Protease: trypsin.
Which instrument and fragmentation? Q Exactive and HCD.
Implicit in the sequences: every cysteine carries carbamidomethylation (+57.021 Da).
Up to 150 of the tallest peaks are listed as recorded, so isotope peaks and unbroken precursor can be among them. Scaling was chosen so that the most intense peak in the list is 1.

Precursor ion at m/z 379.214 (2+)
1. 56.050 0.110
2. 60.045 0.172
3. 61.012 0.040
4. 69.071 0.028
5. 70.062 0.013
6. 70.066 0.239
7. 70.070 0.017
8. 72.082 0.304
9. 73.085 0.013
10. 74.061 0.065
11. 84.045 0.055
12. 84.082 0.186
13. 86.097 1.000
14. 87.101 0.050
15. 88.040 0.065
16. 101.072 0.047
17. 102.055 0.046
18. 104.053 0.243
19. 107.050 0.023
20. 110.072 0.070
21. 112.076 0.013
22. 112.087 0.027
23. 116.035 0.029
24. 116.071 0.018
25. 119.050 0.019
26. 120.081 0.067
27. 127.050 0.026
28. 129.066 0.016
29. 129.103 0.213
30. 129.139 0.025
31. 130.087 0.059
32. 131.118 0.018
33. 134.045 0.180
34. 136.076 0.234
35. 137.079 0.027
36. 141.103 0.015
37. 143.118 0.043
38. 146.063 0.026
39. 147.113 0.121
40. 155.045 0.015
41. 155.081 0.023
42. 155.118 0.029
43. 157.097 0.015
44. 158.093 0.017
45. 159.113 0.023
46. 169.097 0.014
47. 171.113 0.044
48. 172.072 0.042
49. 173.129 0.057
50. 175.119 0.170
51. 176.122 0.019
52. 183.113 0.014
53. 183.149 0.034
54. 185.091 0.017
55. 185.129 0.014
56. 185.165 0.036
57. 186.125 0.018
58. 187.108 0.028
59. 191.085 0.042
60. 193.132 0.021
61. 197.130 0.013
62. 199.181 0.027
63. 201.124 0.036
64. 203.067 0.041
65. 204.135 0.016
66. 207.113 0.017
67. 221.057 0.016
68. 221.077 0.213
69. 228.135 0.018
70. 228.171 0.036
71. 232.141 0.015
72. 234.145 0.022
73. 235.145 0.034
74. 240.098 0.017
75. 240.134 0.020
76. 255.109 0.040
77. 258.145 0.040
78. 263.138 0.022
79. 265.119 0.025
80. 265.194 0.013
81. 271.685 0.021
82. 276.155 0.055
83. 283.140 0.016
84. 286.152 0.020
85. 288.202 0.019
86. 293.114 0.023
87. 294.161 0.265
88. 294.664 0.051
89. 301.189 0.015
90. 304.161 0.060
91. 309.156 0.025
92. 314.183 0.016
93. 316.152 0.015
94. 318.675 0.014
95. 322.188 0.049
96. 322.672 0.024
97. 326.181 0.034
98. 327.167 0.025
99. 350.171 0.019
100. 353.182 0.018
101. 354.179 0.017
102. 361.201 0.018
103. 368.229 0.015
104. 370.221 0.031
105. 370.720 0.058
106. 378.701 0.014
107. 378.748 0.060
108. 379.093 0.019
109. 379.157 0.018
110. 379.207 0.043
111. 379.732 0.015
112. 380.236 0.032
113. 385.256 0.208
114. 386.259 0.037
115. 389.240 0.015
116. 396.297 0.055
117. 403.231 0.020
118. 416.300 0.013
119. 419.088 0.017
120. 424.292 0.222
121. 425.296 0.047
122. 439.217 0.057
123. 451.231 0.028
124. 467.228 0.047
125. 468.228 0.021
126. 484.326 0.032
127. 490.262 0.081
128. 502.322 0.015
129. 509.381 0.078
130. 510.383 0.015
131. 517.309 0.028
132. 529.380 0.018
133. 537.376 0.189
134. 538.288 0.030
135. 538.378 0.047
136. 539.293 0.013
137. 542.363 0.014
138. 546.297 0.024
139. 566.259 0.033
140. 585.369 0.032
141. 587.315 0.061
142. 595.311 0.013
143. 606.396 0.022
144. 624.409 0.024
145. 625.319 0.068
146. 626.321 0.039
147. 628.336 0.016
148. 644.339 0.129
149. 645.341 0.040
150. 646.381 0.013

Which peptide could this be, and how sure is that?
IGPSVER
Reliability: 99%

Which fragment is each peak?
| m/z | ion |
|---|---|
| 86.10 | immonium L/I |
| 72.08 | immonium V |
| 294.16 | y5^2 |
| 70.07 | immonium P |
| 60.05 | immonium S |
| 175.12 | y1 |
| 644.34 | y6 |
| 490.26 | y4 |
| 587.32 | y5 |
| 304.16 | y2 |
| 84.05 | immonium E-18 |
| 294.66 | y5^2 13C |
| 87.10 | immonium L/I 13C |
| 102.06 | immonium E |
| 171.11 | b2 |
| 143.12 | a2 |
| 645.34 | y6 13C |
| 112.09 | immonium R-17 |
| 322.67 | y6^2 |
| 286.15 | y2-18 |
| 403.23 | y3 |
| 176.12 | y1 13C |
| 158.09 | y1-17 |
| 316.15 | int SVE |
| 73.09 | immonium V 13C |

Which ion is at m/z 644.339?
For m/z 644.339, the assignment is y6: the last 6 residues (GPSVER), charge 1+.